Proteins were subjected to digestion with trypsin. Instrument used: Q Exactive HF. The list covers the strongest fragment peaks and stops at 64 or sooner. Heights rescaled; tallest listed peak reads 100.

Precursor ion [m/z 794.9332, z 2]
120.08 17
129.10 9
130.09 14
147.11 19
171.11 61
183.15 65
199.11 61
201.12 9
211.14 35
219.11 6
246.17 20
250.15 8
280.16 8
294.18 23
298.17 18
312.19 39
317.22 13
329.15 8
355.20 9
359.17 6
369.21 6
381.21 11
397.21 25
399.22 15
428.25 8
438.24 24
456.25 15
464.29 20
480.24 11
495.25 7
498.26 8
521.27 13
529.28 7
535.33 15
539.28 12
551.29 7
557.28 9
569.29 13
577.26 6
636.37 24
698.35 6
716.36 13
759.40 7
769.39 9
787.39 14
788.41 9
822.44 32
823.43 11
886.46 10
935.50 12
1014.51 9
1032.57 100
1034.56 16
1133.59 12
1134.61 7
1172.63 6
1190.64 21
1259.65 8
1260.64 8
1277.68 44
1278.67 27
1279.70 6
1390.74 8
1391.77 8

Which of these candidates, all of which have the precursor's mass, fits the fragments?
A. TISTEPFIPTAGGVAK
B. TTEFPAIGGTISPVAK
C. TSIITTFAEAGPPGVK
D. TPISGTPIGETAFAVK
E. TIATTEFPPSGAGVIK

The answer is D.

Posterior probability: 0.99
Annotated peaks:
147.11 y1
317.22 y3
464.29 y4
535.33 y5
636.37 y6
822.44 y8
935.50 y9
1032.57 y10
1190.64 y12
1277.68 y13
1390.74 y14
199.11 b2
312.19 b3
399.22 b4
456.25 b5
557.28 b6
129.10 y1-H2O
130.09 y1-NH3
1172.63 y12-H2O
1259.65 y13-H2O
1260.64 y13-NH3
294.18 b3-H2O
381.21 b4-H2O
438.24 b5-H2O
539.28 b6-H2O
171.11 a2
428.25 a5
201.12 internal IS
219.11 internal AF
280.16 internal PIS-H2O
298.17 internal PIS
369.21 internal GTPI
397.21 internal PIGE
498.26 internal PIGET
569.29 internal PIGETA
120.08 immonium F